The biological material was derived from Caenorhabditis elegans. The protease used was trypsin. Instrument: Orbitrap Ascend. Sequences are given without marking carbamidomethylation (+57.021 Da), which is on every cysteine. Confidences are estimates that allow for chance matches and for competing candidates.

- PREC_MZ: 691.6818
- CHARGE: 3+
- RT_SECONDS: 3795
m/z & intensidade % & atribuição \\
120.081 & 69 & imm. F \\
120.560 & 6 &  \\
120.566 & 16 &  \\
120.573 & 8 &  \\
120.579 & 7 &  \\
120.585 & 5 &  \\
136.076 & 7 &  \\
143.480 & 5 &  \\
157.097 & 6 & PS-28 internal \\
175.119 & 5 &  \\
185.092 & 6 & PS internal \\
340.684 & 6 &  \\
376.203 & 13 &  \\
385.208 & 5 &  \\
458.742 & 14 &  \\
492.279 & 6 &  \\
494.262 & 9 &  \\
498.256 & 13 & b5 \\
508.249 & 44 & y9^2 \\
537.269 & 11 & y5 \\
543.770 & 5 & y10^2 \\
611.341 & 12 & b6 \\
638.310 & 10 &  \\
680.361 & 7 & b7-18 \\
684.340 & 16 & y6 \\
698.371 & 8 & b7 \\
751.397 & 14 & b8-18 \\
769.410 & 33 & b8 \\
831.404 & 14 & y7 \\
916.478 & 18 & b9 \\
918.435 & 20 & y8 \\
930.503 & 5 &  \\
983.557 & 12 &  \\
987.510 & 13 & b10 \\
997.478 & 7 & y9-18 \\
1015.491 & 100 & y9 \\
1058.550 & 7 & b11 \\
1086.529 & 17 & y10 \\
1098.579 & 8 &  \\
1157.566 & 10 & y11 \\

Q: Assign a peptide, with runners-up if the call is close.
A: PLSAEISAFAAPSFFSAMTK (confidence 99%)

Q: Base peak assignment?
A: It is y9 at m/z 1015.491: the last 9 residues (PSFFSAMTK), charge 1+.

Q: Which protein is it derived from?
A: Condensin complex subunit 1 (dpy-28, Q9U2M1), residues 1154 to 1173.

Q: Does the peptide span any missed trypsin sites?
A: None were missed.